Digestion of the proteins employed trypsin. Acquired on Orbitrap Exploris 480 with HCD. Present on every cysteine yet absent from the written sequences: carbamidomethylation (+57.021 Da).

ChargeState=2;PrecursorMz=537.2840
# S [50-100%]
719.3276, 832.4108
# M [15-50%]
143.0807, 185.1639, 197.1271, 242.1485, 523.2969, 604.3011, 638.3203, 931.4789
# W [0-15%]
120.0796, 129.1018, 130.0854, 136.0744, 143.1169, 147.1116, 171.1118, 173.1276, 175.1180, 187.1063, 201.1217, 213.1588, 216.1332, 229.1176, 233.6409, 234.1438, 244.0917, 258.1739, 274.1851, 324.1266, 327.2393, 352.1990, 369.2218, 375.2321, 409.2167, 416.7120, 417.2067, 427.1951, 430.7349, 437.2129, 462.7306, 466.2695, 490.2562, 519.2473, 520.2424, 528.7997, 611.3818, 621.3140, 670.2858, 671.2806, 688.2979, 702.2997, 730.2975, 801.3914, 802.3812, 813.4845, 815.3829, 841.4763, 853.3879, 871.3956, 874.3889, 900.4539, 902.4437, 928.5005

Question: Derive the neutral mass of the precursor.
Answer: The m/z less the proton mass (1.00728), all multiplied by 2, is 1072.553 Da.

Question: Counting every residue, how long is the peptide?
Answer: Residues: 10.

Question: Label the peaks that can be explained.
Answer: 175.1180: y1, 274.1851: y2, 375.2321: y3, 490.2562: y4, 604.3011: y5, 719.3276: y6, 832.4108: y7, 416.7120: y7^2, 931.4789: y8, 143.0807: b2, 242.1485: b3, 702.2997: y6-17, 815.3829: y7-17, 143.1169: int AV-28, 171.1118: int AV, 173.1276: int TV-28, 185.1639: int VL-28, 201.1217: int TV, 213.1588: int VL, 229.1176: int LD

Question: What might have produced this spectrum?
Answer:
* AAVLDNDTVR (high)

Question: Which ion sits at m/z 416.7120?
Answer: The peak at m/z 416.7120 is the ion y7^2, which here means the last 7 residues (LDNDTVR), charge 2+.

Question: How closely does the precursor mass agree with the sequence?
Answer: Theory gives m/z 537.2829; the error is then +2.0 ppm.